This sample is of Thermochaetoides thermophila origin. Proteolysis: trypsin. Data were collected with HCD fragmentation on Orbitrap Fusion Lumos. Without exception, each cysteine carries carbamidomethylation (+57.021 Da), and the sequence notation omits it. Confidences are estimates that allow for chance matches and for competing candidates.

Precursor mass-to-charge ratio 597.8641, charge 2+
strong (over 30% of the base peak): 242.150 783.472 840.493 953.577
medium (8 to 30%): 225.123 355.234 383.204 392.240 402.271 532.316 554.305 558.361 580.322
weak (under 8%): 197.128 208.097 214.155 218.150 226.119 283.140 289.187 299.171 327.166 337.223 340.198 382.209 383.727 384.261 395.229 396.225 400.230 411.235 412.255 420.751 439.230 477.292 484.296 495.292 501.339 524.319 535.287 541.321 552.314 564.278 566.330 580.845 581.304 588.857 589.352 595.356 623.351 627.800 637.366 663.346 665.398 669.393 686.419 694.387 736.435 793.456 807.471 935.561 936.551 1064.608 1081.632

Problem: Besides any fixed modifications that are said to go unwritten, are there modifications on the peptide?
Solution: None.

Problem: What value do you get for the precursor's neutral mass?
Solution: 1193.714 Da, found by subtracting 1.00728 from the m/z and multiplying the difference by 2.

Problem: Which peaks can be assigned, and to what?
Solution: {"218.150": "y2", "289.187": "y3", "402.271": "y4", "501.339": "y5", "558.361": "y6", "686.419": "y7", "783.472": "y8", "392.240": "y8^2", "840.493": "y9", "420.751": "y9^2", "953.577": "y10", "477.292": "y10^2", "1081.632": "y11", "541.321": "y11^2", "242.150": "b2", "355.234": "b3", "412.255": "b4", "637.366": "b6", "694.387": "b7", "793.456": "b8", "384.261": "y4-H2O", "669.393": "y7-NH3", "383.727": "y8-NH3^2", "936.551": "y10-NH3", "1064.608": "y11-NH3", "225.123": "b2-NH3", "337.223": "b3-H2O", "395.229": "b4-NH3", "214.155": "a2", "588.857": "precursor-H2O^2", "589.352": "precursor-NH3^2", "226.119": "int. PQ", "283.140": "int. GPQ", "299.171": "int. QLG", "382.209": "int. PQGV", "396.225": "int. QLGP", "495.292": "int. PQGVL", "566.330": "int. PQGVLA"}

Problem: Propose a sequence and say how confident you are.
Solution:
1. LQLGPQGVLAAK (prob. 99%)